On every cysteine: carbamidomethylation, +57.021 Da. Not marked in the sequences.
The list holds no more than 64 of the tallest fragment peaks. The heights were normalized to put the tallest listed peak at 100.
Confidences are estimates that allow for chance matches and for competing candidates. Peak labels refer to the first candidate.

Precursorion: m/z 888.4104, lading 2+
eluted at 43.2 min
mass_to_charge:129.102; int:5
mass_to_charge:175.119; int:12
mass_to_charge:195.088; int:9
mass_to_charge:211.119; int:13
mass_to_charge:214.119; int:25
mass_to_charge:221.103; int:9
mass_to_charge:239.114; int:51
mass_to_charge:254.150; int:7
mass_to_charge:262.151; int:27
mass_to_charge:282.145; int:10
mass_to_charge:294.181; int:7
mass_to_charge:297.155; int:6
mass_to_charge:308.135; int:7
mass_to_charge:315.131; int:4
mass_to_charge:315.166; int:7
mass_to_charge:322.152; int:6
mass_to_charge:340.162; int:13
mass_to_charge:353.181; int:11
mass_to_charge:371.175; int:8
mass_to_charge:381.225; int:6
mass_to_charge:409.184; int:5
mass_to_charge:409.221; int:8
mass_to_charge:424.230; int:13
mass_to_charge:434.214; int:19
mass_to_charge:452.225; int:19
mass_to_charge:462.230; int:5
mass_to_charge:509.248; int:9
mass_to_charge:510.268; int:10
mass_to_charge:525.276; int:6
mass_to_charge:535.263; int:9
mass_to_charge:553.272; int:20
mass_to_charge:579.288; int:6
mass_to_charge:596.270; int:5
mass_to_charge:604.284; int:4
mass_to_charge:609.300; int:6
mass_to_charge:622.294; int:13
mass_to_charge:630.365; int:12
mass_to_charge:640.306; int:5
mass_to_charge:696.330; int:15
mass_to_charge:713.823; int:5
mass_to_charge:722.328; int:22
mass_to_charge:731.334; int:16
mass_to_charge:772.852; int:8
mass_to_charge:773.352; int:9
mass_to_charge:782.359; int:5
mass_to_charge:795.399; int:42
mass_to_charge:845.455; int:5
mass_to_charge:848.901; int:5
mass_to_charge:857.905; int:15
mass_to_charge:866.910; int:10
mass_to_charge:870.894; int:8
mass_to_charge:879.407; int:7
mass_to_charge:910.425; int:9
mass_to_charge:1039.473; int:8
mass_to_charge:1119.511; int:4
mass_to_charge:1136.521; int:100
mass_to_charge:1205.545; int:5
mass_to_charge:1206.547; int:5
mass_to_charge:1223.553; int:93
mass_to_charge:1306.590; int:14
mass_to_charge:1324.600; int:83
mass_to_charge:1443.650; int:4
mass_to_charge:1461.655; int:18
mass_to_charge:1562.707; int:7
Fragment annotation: y1 at 175.119; y2 at 262.151; y4 at 462.230; y5 at 609.300; y6 at 696.330; y7 at 795.399; y8 at 910.425; y9 at 1039.473; y10 at 1136.521; y11 at 1223.553; y12 at 1324.600; y13 at 1461.655; y13^2 at 731.334; y14 at 1562.707; b2 at 214.119; b3 at 315.166; b4 at 452.225; b5 at 553.272; b6 at 640.306; y11-H2O at 1205.545; y12-H2O at 1306.590; y13-H2O at 1443.650; y13-H2O^2 at 722.328; y14-H2O^2 at 772.852; b3-H2O at 297.155; b4-H2O at 434.214; b5-H2O at 535.263; b6-H2O at 622.294; a4 at 424.230; a5 at 525.276; parent-H2O^2 at 879.407; TH-CO internal at 211.119; TH-H2O internal at 221.103; TH internal at 239.114; THT-H2O internal at 322.152; THT internal at 340.162; y14-H2O^2 M+1 at 773.352; y11-H2O M+1 at 1206.547
Candidate: (+43.01)-AVTHTSPEDVSFAESR (near certain, 99%)
Molecular formula: C74H114N22O29; Error: -3.4 ppm; Intensity explained: 80%; Measured neutral mass: 1774.806 Da; Residues whose order the peaks leave open: A1-V2, A13-E14

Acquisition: The sample was prepared from Homo sapiens. Experimental condition: clinical group: histologically normal; time: adult; material: CD4+ T cells; extract: basic reversed-phase peptide fractionation; method: basic reversed-phase fractionation, LTQ Orbitrap Elite; fraction: 23. Protease used: trypsin. How were the ions fragmented? By HCD.